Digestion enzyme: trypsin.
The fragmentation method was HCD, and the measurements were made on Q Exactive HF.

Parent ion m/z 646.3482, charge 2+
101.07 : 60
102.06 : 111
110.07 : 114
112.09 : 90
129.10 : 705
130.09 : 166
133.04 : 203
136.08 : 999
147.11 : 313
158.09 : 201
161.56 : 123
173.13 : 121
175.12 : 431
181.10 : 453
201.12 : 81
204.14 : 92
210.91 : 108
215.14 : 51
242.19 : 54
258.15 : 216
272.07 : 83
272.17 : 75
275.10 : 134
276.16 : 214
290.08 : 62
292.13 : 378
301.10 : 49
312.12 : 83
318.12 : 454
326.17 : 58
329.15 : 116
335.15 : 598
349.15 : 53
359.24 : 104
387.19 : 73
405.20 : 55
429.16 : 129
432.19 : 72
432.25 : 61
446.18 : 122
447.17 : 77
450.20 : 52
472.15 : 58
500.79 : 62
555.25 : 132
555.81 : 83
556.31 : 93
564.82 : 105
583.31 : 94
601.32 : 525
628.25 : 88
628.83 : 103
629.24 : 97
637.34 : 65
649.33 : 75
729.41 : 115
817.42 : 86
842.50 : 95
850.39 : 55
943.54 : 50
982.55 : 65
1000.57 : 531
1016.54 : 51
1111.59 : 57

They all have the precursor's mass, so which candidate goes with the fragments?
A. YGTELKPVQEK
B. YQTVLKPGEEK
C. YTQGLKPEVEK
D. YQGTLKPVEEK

D
The number of matched b and y ions is 4 for A, 8 for B, 8 for C and 14 for D.

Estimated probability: 0.99
Assignments: 147.11: y1 | 276.16: y2 | 405.20: y3 | 601.32: y5 | 729.41: y6 | 842.50: y7 | 943.54: y8 | 1000.57: y9 | 500.79: y9(2+) | 564.82: y10(2+) | 292.13: b2 | 349.15: b3 | 450.20: b4 | 1016.54: b9 | 129.10: y1-H2O | 130.09: y1-NH3 | 258.15: y2-H2O | 387.19: y3-H2O | 583.31: y5-H2O | 982.55: y9-H2O | 1111.59: y10-NH3 | 555.81: y10-H2O(2+) | 556.31: y10-NH3(2+) | 275.10: b2-NH3 | 432.19: b4-H2O | 637.34: parent-H2O(2+) | 215.14: int TL | 242.19: int LK | 326.17: int PVE | 101.07: imm(Q) | 102.06: imm(E) | 136.08: imm(Y)